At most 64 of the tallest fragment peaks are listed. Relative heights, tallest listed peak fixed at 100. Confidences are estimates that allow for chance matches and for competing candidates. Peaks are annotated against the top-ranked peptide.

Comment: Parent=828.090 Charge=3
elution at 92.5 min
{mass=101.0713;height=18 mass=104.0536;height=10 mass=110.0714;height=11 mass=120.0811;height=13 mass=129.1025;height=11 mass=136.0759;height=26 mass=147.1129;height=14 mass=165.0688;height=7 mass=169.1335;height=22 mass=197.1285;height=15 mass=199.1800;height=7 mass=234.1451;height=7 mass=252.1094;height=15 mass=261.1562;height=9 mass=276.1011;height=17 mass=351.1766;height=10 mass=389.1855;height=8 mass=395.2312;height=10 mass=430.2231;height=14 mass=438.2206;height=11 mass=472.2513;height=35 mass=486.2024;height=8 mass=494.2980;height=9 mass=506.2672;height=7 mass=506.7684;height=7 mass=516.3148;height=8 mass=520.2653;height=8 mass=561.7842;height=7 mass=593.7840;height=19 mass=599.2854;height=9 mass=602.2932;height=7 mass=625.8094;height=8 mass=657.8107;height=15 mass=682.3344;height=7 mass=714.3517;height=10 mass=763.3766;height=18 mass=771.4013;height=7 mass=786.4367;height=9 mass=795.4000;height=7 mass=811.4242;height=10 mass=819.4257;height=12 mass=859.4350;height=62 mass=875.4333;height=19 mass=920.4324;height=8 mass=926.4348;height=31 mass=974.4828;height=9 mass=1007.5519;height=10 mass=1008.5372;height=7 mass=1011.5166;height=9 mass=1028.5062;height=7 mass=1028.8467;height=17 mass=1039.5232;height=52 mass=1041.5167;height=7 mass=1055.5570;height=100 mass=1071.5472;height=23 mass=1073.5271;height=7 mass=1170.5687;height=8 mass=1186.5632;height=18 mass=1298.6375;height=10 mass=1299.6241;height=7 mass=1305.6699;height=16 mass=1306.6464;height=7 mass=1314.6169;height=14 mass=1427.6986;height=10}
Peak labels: 1055.5570 = y10, 859.4350 = y8, 1039.5232 = b8, 926.4348 = b7, 136.0759 = immonium Y, 169.1335 = int. PV-CO, 593.7840 = b9(2+), 763.3766 = b6, 1186.5632 = b9, 101.0713 = immonium Q, 276.1011 = int. M(ox)Q, 197.1285 = int. PV, 657.8107 = b10(2+), 1314.6169 = b10, 430.2231 = y8(2+), 147.1129 = y1, 129.1025 = y1-H2O, 104.0536 = immonium M, 1427.6986 = b11, 714.3517 = b11(2+), 599.2854 = int. PMDAAL, 261.1562 = y2, 516.3148 = y5, 486.2024 = int. PMDAA, 520.2653 = b8(2+), 389.1855 = int. IM(ox)Q
Likeliest peptide: YTQRVDYIM(ox)QLPVPMDAALNK
Assignment confidence: 99%
Alternatives: none in contention
Modified residues: oxidation on M9
Monoisotopic mass: 2481.2396 Da
Matched intensity: 58%
Bond coverage: 10 of 20
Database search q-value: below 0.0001
Taxon: Mus musculus
Neutral mass: 2481.248 Da
Residues the ladder does not order: Y1-D6, P12-V13, P14-D16, A17-L19

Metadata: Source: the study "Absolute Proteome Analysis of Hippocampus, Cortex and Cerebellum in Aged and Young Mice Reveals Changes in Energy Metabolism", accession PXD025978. The sample originates from Mus musculus. Sample conditions: strain: C57BL/10J; extract: SDS lysate, MED FASP LysC and trypsin digest. The peptides result from digestion with trypsin. Mass spectrometer Q Exactive HF, fragmentation HCD.